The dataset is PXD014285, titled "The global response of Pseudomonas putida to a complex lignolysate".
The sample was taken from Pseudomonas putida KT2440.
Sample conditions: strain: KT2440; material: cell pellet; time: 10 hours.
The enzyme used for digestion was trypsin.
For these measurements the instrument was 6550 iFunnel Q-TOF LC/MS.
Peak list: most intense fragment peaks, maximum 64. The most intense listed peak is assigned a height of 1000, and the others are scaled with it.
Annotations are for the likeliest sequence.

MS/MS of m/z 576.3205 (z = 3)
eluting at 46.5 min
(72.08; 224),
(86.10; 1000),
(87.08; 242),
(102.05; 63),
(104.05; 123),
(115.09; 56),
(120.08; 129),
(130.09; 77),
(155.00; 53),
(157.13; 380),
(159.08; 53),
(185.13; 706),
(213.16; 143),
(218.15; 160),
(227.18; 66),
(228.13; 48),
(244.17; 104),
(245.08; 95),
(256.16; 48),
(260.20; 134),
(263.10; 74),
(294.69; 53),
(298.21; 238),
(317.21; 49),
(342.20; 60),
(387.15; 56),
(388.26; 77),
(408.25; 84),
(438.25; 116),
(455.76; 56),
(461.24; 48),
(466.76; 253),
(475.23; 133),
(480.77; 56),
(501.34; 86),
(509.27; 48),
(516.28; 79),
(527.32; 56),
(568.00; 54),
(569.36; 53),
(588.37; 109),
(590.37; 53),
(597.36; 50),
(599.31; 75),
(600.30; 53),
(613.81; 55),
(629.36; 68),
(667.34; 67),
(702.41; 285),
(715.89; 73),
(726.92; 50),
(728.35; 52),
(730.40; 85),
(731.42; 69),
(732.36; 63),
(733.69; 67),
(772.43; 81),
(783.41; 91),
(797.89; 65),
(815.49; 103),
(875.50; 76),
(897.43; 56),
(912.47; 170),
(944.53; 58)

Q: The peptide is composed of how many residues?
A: 17 residues long.

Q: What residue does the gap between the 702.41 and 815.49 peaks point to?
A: The peaks are 113.08 apart, matching leucine or isoleucine (L/I) with residue mass 113.08.

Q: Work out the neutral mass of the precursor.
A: By the relation M = (m/z − 1.00728) × 3, M is 1725.940 Da.

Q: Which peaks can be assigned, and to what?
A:
218.15  y2 +AK
317.21  y3 +V
388.26  y4 +A
501.34  y5 +L
588.37  y6 +S
294.69  y6²⁺
702.41  y7 +N
815.49  y8 +L
408.25  y8²⁺
944.53  y9 +E
298.21  b3 +AIL
597.36  b6 +VEA
783.41  b8 +AD
912.47  b9 +E
130.09  y1-NH3
157.13  a2
569.36  a6
227.18  int. IL
228.13  int. LN
245.08  int. DE
342.20  int. LVE
72.08  V immonium
86.10  L/I immonium
102.05  E immonium

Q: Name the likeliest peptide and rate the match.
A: AILVEAADELNSLAVAK
Estimated confidence: 99%

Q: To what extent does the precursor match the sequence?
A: Calculated m/z 576.3244 implies an error of -6.7 ppm.

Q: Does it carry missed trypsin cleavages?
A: Zero.

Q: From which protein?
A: Electron transfer flavoprotein subunit beta (etfB, Q88F96), residues 83 to 99.

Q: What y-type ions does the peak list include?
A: y2, y3, y4, y5, y6, y7, y8 and y9.